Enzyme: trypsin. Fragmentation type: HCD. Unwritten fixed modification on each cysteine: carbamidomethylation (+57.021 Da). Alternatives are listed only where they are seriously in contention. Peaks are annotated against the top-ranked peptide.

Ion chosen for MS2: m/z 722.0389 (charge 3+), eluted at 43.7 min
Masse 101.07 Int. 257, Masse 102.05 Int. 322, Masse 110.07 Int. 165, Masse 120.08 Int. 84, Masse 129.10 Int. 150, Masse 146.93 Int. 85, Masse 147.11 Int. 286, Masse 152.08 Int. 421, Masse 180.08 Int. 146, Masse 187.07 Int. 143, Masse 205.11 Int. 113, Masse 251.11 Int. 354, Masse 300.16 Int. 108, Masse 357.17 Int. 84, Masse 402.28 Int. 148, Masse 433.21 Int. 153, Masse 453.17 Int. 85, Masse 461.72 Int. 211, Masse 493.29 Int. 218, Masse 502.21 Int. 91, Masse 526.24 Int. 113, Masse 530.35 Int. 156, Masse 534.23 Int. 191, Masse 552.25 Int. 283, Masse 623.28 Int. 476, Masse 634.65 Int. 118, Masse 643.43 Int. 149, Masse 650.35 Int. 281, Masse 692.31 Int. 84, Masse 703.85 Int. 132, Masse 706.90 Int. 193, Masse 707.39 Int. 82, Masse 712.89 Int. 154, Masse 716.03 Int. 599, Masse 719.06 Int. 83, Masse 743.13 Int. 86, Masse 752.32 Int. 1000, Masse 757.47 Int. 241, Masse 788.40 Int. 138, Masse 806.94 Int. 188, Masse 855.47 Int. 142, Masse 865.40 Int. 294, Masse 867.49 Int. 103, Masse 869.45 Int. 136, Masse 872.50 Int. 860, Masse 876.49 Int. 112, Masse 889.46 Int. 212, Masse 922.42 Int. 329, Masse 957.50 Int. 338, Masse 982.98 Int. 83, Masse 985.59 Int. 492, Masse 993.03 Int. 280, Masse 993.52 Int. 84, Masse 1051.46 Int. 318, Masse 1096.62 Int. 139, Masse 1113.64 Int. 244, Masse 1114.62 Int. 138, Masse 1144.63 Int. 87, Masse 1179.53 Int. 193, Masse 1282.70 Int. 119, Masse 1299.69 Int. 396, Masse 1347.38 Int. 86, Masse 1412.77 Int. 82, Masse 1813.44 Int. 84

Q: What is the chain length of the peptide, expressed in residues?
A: 19 residues in total.

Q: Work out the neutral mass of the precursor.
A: Using (m/z − 1.00728) × 3, the mass is 2163.095 Da.

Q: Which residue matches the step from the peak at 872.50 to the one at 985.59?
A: It works out to 113.09, which fits leucine or isoleucine (L/I) (residue mass 113.08).

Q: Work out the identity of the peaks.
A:
b7: 752.32
y7: 872.50
parent-H2O+++: 716.03
y8: 985.59
b6: 623.28
a1: 152.08
y11: 1299.69
b2: 251.11
y17++: 957.50
b9: 922.42
E immonium: 102.05
b10: 1051.46
b8: 865.40
y1: 147.11
b5: 552.25
y11++: 650.35
y18++: 993.03
Q immonium: 101.07
y9: 1113.64
y6: 757.47
y8++: 493.29
b9++: 461.72
y12++: 706.90
b11: 1179.53
b5-H2O: 534.23
y14++: 806.94
H immonium: 110.07
y4: 530.35
b8++: 433.21
y1-H2O: 129.10
y5: 643.43
y3: 402.28
b1: 180.08
internal-AD: 187.07
y7-NH3: 855.47
y9-NH3: 1096.62
y11-NH3: 1282.70
b10++: 526.24
internal-VAE: 300.16
b4: 453.17
y12: 1412.77

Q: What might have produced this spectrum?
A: [Acetyl]-HADSVAELGEQIDNLQRVK
Match confidence: 99%

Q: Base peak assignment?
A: m/z 752.32 represents b7, namely the first 7 residues (HADSVAE), charge 1+.

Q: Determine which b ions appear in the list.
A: b1, b2, b4, b5, b6, b7, b8, b9, b10 and b11.

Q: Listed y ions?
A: y1, y3, y4, y5, y6, y7, y8, y9, y11, y12, y14, y17 and y18.